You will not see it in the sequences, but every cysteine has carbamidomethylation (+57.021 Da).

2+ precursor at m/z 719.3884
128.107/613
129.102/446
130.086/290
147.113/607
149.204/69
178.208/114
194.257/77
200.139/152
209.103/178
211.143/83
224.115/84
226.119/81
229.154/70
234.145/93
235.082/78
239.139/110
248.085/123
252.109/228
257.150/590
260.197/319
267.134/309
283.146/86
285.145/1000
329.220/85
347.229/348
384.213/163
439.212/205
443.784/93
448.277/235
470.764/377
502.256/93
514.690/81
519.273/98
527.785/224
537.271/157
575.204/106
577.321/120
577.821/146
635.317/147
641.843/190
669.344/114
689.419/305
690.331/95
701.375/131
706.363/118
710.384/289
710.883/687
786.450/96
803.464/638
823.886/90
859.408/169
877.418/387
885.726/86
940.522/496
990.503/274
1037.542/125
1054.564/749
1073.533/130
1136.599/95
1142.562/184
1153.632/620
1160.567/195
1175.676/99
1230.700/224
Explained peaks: a1 = 128.107, y1-H2O = 129.102, y1-NH3 = 130.086, y1 = 147.113, int. NH-CO = 224.115, int. NH = 252.109, a2 = 257.150, y2 = 260.197, b2-H2O = 267.134, b2 = 285.145, y3-H2O = 329.220, y3 = 347.229, b3 = 384.213, b8 2+ = 439.212, y4 = 448.277, y9 2+ = 470.764, y10-NH3 2+ = 519.273, y10 2+ = 527.785, b10-H2O 2+ = 537.271, y11 2+ = 577.321, y11 2+ isotope = 577.821, b5 = 635.317, y12 2+ = 641.843, y7 = 689.419, precursor-H2O 2+ = 710.384, y8 = 803.464, b8-H2O = 859.408, b8 = 877.418, y9 = 940.522, b9 = 990.503, y10-NH3 = 1037.542, y10 = 1054.564, b10-H2O = 1073.533, y11-NH3 = 1136.599, y11 = 1153.632, b11-H2O = 1160.567
Call: (ac)-LEVNHNGALTSLK (prob. 80%)
Observed mass: 1436.762 Da

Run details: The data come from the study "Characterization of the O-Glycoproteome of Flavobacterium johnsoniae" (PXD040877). Source organism: Flavobacterium johnsoniae UW101. Conditions of this sample: strain: UW101; extract: SDS-PAGE gel bands, trypsin digest. Proteins were digested with trypsin. The spectra were recorded on Orbitrap Fusion Lumos.